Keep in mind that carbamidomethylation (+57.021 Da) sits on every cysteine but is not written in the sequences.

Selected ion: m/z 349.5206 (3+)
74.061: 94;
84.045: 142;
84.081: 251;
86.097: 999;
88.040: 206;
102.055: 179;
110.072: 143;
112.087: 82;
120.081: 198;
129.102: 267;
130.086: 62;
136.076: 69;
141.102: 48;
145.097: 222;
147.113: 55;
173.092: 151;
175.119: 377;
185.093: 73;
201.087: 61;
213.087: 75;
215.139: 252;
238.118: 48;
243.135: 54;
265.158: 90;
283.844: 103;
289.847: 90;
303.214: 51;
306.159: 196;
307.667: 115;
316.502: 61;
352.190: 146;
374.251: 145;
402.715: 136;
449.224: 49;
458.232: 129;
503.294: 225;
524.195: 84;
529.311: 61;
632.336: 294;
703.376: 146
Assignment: LETAEEAKR
Posterior probability: 99%
Calculated monoisotopic mass: 1045.5404 Da
Explained intensity: 68%
Bond coverage: 7 of 8
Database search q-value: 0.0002
Source protein: Myosin-9 (Myh9, Q8VDD5)
Species: Mus musculus
Observed mass: 1045.540 Da
Specificity: one end was not made by the enzyme
Peak labels:
- immonium L/I, 86.097
- y1, 175.119
- y5, 632.336
- a2, 215.139
- immonium K-NH3, 84.081
- y4, 503.294
- TA-CO internal, 145.097
- immonium E, 102.055
- TA internal, 173.092
- y6 2+, 352.190
- y6, 703.376
- y3, 374.251
- immonium E-H2O, 84.045
- y7 2+, 402.715
- y8-H2O 2+, 458.232
- y5-H2O 2+, 307.667
- immonium T, 74.061
- immonium R-NH3, 112.087
- AE internal, 201.087
- b2, 243.135
- y2, 303.214

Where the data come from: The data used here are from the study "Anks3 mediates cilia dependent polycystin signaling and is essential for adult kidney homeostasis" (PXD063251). The sample comes from Mus musculus. Digestion: trypsin. Instrument for these spectra: Q Exactive Plus.